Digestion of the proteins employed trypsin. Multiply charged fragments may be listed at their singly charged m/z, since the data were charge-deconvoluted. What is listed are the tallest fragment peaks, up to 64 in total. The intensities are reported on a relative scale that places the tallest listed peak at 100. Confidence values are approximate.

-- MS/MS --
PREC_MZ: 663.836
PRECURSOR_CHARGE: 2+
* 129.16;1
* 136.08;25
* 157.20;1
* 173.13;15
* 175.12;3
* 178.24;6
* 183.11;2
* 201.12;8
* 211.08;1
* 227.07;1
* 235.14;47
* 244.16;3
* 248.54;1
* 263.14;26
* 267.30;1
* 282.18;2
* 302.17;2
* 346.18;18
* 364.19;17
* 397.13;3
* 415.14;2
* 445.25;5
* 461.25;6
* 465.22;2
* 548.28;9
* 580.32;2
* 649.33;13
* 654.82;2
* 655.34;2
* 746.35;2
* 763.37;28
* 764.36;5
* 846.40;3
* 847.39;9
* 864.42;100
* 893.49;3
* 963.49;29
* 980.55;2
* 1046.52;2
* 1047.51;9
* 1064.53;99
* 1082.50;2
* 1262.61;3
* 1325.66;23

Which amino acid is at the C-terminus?
Arginine, symbol R.

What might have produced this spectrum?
{"YVTVTNTSGTQR": "99%"}

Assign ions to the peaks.
864.42	y8+
1064.53	y10+
235.14	a2+
963.49	y9+
763.37	y7+
263.14	b2+
136.08	imm Y
346.18	b3-H2O+
364.19	b3+
173.13	int. VT-CO
649.33	y6+
548.28	y5+
1047.51	y10-NH3+
847.39	y8-NH3+
201.12	int. VT
461.25	y4+
445.25	b4-H2O+
175.12	y1+
846.40	y8-H2O+
654.82	precursor-H2O++
1046.52	y10-H2O+
183.11	int. VT-H2O
302.17	int. TVT

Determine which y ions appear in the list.
y1, y4, y5, y6, y7, y8, y9 and y10.

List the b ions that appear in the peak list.
b2 and b3.

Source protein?
Uncharacterized protein LOC113494126 isoform X1 (LOC113494126, A0A7E5VIJ3, Trichoplusia ni), residues 2027 to 2038.